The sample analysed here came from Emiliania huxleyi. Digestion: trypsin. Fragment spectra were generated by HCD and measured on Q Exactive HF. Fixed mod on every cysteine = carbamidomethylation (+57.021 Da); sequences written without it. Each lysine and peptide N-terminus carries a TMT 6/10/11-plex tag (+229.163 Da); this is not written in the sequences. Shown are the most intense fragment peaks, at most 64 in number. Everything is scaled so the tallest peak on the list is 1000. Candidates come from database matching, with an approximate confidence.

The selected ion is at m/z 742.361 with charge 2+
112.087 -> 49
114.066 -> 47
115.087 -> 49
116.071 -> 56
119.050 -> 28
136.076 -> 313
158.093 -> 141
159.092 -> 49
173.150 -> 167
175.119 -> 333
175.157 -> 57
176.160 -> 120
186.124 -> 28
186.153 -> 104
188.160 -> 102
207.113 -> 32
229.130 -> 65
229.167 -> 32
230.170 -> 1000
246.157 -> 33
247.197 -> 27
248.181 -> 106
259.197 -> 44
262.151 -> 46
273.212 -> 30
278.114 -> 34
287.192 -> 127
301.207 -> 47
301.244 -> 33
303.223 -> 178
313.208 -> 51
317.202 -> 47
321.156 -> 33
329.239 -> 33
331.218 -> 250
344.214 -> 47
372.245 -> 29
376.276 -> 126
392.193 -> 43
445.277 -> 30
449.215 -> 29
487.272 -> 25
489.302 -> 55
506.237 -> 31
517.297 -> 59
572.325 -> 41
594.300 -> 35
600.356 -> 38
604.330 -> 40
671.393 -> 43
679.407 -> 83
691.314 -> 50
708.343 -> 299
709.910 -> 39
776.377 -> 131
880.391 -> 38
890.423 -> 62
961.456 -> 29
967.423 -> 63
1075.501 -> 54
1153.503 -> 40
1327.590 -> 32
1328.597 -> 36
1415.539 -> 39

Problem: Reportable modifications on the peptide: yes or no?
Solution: No, none.

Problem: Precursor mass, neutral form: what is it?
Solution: M = (m/z − 1.00728) × 2 = 1482.707 Da.

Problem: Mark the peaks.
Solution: {"y_1+": 175.119, "y_2+": 246.157, "y_6+": 594.300, "y_7+": 708.343, "y_9+": 880.391, "y_10+": 967.423, "y_11+": 1153.503, "b_1+": 331.218, "b_2+": 517.297, "b_3+": 604.330, "b_5+": 776.377, "b_6+": 890.423, "b_7+": 961.456, "b_9+": 1075.501, "y_1-NH3+": 158.093, "y_2-NH3+": 229.130, "y_3-NH3+": 392.193, "y_4-NH3+": 449.215, "y_5-NH3+": 506.237, "y_7-NH3+": 691.314, "a_1+": 303.223, "a_2+": 489.302, "internal GGY": 278.114, "imm R-NH3": 112.087, "imm Y": 136.076, "imm W": 159.092, "whole tag": 230.170}

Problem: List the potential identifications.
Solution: TWSGDNAGGYAR [high, 99%]